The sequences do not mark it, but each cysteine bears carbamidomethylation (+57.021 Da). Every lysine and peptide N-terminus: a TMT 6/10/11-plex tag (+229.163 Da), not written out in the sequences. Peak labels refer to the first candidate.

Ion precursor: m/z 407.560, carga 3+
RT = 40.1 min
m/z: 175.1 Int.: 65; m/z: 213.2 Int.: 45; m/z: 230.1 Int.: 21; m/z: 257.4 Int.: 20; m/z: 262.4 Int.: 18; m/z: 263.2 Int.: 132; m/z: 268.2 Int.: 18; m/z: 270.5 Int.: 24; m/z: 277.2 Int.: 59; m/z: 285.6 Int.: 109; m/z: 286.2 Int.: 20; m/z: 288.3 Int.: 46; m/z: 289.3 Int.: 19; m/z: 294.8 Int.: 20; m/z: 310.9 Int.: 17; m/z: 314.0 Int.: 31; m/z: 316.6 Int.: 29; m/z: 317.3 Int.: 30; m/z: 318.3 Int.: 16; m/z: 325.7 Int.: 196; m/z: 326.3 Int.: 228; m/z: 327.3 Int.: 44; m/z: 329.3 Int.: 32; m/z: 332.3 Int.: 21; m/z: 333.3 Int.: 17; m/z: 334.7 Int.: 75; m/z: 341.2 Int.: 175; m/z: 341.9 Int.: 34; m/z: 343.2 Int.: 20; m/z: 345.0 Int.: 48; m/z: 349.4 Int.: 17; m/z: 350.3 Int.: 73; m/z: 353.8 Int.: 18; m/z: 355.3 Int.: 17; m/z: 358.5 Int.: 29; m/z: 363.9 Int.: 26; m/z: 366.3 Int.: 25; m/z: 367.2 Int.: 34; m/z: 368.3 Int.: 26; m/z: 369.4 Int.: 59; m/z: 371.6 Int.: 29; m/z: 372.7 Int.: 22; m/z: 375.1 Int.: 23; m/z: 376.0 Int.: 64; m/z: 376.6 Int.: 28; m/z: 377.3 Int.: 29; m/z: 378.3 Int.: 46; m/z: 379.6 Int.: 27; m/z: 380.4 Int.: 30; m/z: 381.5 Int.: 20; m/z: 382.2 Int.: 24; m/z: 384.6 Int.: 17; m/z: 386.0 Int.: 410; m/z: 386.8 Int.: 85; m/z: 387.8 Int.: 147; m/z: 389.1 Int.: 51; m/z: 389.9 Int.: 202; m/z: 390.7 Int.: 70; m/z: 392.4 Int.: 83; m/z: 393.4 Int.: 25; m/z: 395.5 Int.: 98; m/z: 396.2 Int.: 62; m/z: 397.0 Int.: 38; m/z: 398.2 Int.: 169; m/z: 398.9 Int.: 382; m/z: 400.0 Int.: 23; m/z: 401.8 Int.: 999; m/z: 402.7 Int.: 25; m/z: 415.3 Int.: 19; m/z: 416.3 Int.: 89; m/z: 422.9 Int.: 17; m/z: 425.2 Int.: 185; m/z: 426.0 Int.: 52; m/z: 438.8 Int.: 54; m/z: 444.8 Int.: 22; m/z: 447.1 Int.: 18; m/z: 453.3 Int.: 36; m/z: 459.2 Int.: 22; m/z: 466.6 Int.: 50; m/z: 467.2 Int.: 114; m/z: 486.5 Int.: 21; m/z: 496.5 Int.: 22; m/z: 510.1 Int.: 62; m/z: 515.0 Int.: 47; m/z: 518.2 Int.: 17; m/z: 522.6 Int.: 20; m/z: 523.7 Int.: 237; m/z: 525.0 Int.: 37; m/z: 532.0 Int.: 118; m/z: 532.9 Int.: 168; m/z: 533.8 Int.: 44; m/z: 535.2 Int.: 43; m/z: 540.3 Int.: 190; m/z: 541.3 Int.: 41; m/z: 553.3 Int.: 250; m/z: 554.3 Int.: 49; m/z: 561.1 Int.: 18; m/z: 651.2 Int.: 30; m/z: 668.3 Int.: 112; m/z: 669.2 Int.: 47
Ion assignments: 175.1: y1 +R | 288.3: y2 +L | 425.2: y3 +H | 540.3: y4 +D | 668.3: y5 +Q | 329.3: b1 +V | 416.3: b2 +S | 553.3: b3 +H | 341.2: b4++ +Q | 398.9: b5++ +D | 467.2: b6++ +H | 523.7: b7++ +L | 325.7: y5-H2O++ | 398.2: b2-H2O | 389.9: b5-H2O++ | 401.8: p-H2O+++ | 541.3: y4 iso1 | 554.3: b3 iso1 | 669.2: y5 iso1
Assignment: VSHQDHLR, 0.99
Molecular formula: C49[13C]4H86N17[15N]O15; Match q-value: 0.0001; From protein: Protein PAT1 homolog 1 (Patl1, B5DF93); Location: 390-397

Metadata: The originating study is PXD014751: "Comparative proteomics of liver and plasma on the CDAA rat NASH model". The biological material was derived from Rattus norvegicus. Experimental condition: strain: Han Wistar (RjHan:WI); time: 12 weeks on diet; diet: CDAA and CSAA animals mixed in one TMT plex. Protease: trypsin. These are CID spectra acquired on Orbitrap Fusion Lumos. The fragment scans are low resolution (about ±0.5 m/z).